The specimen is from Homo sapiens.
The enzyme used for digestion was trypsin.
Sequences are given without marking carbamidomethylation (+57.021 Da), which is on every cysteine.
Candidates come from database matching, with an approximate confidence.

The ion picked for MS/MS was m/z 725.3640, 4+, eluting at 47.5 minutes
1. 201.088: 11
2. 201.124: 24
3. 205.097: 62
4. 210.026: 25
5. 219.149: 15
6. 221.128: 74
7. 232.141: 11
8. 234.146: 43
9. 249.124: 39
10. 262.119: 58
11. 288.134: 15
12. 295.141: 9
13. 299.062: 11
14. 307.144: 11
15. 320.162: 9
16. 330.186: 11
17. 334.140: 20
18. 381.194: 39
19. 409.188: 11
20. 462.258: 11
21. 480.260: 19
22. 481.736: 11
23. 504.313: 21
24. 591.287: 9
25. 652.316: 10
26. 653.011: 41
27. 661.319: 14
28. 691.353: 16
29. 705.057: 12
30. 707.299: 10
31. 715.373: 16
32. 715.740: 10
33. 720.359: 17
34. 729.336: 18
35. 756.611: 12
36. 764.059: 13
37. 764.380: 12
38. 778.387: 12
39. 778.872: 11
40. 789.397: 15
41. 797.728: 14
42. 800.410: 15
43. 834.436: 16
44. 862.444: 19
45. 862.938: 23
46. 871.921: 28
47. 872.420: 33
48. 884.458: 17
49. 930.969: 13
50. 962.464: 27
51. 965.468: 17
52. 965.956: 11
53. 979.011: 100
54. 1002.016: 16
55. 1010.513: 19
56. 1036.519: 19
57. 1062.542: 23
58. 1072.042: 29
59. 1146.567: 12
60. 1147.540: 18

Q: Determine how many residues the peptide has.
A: Its length is 27 residues.

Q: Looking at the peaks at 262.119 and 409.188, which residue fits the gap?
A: Gap of 147.069 observed, consistent with residue mass 147.068 for phenylalanine (F).

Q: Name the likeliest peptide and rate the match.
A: GFGFVTFADPASVDKVLGQPHHELDSK (99%)

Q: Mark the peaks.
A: 205.097 [b2] | 234.146 [y2] | 262.119 [b3] | 320.162 [int(TFA)] | 334.140 [int(FAD)] | 381.194 [a4] | 409.188 [b4] | 462.258 [y4] | 481.736 [y8++] | 591.287 [y5] | 653.011 [y18+++] | 691.353 [y19+++] | 729.336 [int(PHHELD)] | 764.059 [y21+++] | 797.728 [y22+++] | 962.464 [y8] | 979.011 [y18++] | 1036.519 [y19++] | 1072.042 [y20++] | 1147.540 [y10]

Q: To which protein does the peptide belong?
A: RNA-binding protein Musashi homolog 2 (MSI2, Q96DH6), residues 63 to 89.

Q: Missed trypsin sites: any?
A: The count is 1, after K15.